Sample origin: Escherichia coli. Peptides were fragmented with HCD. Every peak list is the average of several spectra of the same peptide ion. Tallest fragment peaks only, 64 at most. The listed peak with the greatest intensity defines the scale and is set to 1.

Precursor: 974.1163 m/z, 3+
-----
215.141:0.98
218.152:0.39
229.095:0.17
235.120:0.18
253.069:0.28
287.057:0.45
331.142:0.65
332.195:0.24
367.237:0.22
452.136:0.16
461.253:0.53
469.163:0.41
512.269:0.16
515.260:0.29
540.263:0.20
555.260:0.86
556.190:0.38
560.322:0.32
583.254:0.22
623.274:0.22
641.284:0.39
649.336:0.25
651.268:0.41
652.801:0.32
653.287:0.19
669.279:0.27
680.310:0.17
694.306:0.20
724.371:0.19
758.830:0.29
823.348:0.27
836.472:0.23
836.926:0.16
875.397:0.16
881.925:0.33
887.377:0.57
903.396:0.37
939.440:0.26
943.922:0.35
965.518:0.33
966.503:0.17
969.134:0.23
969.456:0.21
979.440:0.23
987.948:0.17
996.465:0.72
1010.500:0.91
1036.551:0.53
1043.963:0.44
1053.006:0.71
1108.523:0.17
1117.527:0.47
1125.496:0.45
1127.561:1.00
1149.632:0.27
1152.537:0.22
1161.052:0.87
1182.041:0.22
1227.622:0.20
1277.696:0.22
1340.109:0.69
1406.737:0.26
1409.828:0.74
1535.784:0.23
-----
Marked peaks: 218.152 y2 +AK; 332.195 y3 +N; 724.371 y12^2; 881.925 y15^2 +AED; 939.440 y16^2 +D; 996.465 y17^2 +N; 1117.527 y19^2 +EL; 1161.052 y20^2 +S; 979.440 b18^2; 987.948 y17-NH3^2; 1152.537 y20-NH3^2; 1340.109 y24-NH3^2; 583.254 b6-NH3; 1043.963 b19-H2O^2; 229.095 int(GNG)
Putative peptide: E[Glu->pyro-Glu]IGNGFSELNDAEDQAERFQEQVNAK
Conf.: probable
Modified residues: cyclisation to pyroglutamate on E1 | Chemical formula: C123H186N36O47 | Calculated mass: 2919.3271 Da | Bonds covered: 9 of 25 | Organism: Escherichia coli